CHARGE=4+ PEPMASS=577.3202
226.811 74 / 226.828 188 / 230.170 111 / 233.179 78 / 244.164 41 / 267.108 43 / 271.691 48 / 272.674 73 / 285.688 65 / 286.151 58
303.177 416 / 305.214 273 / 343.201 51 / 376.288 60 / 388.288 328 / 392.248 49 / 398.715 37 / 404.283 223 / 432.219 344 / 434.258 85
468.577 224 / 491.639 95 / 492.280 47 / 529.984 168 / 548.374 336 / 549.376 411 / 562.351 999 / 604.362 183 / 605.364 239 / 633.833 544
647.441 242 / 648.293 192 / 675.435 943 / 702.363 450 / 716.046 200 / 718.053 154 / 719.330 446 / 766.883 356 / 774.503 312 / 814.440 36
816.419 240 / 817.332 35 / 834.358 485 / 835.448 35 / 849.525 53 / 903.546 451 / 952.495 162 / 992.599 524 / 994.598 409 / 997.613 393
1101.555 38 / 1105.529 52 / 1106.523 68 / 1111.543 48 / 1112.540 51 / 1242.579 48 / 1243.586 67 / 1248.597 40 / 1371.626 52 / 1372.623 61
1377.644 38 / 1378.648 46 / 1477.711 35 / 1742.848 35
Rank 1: (+304.21)-VTGIVEHK(+304.21)DATDEQR
P(correct): 99%
Monoisotopic mass: 2305.2523 Da
Precursor mass error: -0.3 ppm
Share of listed intensity explained: 60%
Backbone bonds with an ion: 11 of 14
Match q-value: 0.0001
Neutral mass: 2305.252 Da
What each peak is: 267.108 is int(EH), 286.151 is y(2)-NH3, 303.177 is y(2), 305.214 is tag ion, 376.288 is a(1), 404.283 is b(1), 432.219 is y(3), 468.577 is y(9)^3, 491.639 is b(8)^3, 529.984 is b(9)^3, 562.351 is b(3), 633.833 is y(8)^2, 647.441 is a(4), 648.293 is y(5), 675.435 is b(4), 702.363 is y(9)^2, 719.330 is y(6), 766.883 is y(10)^2, 774.503 is b(5), 814.440 is int(EHK(+304.21)D), 816.419 is y(11)^2, 817.332 is y(7)-NH3, 834.358 is y(7), 903.546 is b(6)

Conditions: Digestion enzyme: trypsin. Spectra were acquired on Orbitrap Fusion Lumos.